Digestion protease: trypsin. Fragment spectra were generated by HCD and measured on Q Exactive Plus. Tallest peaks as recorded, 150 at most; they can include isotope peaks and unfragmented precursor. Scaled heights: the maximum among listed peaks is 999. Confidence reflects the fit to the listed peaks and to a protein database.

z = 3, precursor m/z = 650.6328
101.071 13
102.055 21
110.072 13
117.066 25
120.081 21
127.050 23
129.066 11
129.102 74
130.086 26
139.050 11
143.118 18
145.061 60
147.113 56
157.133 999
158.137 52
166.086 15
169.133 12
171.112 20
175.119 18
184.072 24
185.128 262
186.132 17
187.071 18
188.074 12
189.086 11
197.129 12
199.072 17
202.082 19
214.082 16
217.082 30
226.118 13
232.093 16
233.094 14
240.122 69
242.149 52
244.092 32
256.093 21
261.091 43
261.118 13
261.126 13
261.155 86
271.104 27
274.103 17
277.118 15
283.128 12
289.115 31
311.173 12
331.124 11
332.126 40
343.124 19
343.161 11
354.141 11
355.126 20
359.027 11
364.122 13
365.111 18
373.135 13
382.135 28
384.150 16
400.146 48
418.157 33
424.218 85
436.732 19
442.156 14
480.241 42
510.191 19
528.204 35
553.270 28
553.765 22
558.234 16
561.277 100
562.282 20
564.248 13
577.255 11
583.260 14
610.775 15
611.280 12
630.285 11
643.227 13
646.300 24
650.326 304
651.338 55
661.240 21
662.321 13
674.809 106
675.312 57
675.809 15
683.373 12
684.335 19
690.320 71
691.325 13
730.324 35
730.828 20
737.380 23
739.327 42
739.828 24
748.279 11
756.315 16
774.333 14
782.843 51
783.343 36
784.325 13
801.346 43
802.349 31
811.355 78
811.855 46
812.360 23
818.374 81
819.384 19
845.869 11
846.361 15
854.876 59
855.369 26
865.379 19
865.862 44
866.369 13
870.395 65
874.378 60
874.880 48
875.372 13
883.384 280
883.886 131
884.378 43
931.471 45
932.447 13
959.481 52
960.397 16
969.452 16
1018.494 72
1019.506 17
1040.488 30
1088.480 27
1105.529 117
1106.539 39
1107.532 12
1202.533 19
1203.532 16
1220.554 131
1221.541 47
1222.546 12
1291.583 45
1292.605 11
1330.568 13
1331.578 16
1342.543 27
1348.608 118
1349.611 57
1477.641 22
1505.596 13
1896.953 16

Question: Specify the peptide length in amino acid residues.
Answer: Length: 19 residues.

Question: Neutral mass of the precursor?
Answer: Take the m/z, subtract 1.00728, multiply what remains by 3, and you get 1948.877 Da.

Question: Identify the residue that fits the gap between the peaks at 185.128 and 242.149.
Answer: The match is glycine (G): gap 57.021, residue mass 57.021.

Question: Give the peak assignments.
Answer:
- y1, 147.113
- y2, 261.155
- y3, 424.218
- y4, 561.277
- y5, 690.320
- y6, 818.374
- y7, 931.471
- y8, 1018.494
- y9, 1105.529
- y9++, 553.270
- y10, 1220.554
- y10++, 610.775
- y11, 1291.583
- y11++, 646.300
- y12, 1348.608
- y12++, 674.809
- y13, 1477.641
- y13++, 739.327
- y14++, 782.843
- y15++, 811.355
- y16++, 854.876
- y17++, 883.384
- b2, 185.128
- b3, 242.149
- b9, 730.324
- y1-H2O, 129.102
- y1-NH3, 130.086
- y6-NH3, 801.346
- y9-NH3, 1088.480
- y10-H2O, 1202.533
- y12-NH3, 1331.578
- y14-NH3++, 774.333
- y16-H2O++, 845.869
- y16-NH3++, 846.361
- y17-H2O++, 874.378
- b4-H2O, 311.173
- a2, 157.133
- internal GS-CO, 117.066
- internal GS-H2O, 127.050
- internal GA, 129.066
- internal IG-CO, 143.118
- internal GS, 145.061
- internal IG, 171.112
- internal GSG-H2O, 184.072
- internal EG, 187.071
- internal SE-CO, 189.086
- internal SE-H2O, 199.072
- internal GSG, 202.082
- internal SGS-H2O, 214.082
- internal SE, 217.082
- internal SGS, 232.093
- internal GAD, 244.092
- internal GSE-H2O, 256.093
- internal GSE, 274.103
- internal GSGS, 289.115
- internal GSEG, 331.124
- internal EGAD, 373.135
- imm Q, 101.071
- imm E, 102.055
- imm H, 110.072
- a2 isotope, 158.137
- b2 isotope, 186.132
- y4 isotope, 562.282
- y10++ isotope, 611.280
- y12++ isotope, 675.312
- y12++ 2nd isotope, 675.809
- y5 isotope, 691.325
- y13++ isotope, 739.828
- y14++ isotope, 783.343
- y6-NH3 isotope, 802.349
- y15++ isotope, 811.855
- y15++ 2nd isotope, 812.360
- y6 isotope, 819.384
- y17-H2O++ isotope, 874.880
- y17++ isotope, 883.886
- y8 isotope, 1019.506
- y9 isotope, 1106.539
- y9 2nd isotope, 1107.532
- y10-H2O isotope, 1203.532
- y12 isotope, 1349.611

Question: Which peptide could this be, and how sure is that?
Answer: AIGSGSEGADSSLQEHYNK
Match probability: 99%

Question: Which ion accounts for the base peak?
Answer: The ion a2 gives the peak at m/z 157.133; it corresponds to the first 2 residues (AI), charge 1+, minus CO.